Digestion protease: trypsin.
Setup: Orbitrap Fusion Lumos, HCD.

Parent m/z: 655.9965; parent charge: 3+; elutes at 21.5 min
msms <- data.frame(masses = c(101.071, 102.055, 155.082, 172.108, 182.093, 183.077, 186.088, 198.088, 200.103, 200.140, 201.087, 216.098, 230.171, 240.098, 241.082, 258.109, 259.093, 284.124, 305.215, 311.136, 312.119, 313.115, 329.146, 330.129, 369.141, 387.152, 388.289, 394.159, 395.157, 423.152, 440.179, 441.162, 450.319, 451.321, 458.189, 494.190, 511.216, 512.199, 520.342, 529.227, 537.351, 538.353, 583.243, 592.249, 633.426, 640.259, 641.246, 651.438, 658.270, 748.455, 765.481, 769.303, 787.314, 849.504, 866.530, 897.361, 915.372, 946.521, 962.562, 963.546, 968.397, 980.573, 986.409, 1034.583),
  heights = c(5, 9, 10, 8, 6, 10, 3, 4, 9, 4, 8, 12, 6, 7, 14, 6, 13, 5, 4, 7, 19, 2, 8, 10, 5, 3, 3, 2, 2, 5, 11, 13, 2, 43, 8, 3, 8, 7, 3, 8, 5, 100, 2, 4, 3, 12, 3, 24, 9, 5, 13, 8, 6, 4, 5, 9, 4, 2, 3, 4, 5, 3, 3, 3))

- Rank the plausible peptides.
  QAEEAEEQANTNLSK(+304.21), 0.99

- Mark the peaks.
  101.071 → a1
102.055 → Imm-E
172.108 → a2
182.093 → b2-H2O
183.077 → b2-NH3
186.088 → AN internal
198.088 → NT-H2O internal
200.103 → b2
201.087 → AE internal
216.098 → NT internal
240.098 → EQ-H2O internal
241.082 → EE-H2O internal
258.109 → EQ internal
259.093 → EE internal
305.215 → whole tag
311.136 → b3-H2O
312.119 → b3-NH3
329.146 → b3
330.129 → AEE internal
369.141 → EEQ-H2O internal
387.152 → EEQ internal
440.179 → b4-H2O
441.162 → b4-NH3
451.321 → y1
458.189 → b4
511.216 → b5-H2O
512.199 → b5-NH3
520.342 → y2-H2O
529.227 → b5
538.353 → y2
633.426 → y3-H2O
640.259 → b6-H2O
641.246 → b6-NH3
651.438 → y3
658.270 → b6
748.455 → y4-NH3
765.481 → y4
769.303 → b7-H2O
787.314 → b7
849.504 → y5-NH3
866.530 → y5
897.361 → b8-H2O
915.372 → b8
962.562 → y6-H2O
963.546 → y6-NH3
968.397 → b9-H2O
980.573 → y6
986.409 → b9
1034.583 → y7-NH3

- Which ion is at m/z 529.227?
  m/z 529.227 is due to b5, that is, the first 5 residues (QAEEA), charge 1+.

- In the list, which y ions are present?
  y1, y2, y3, y4, y5 and y6.

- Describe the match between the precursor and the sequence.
  Calculated m/z: 655.9943; error: +3.3 ppm.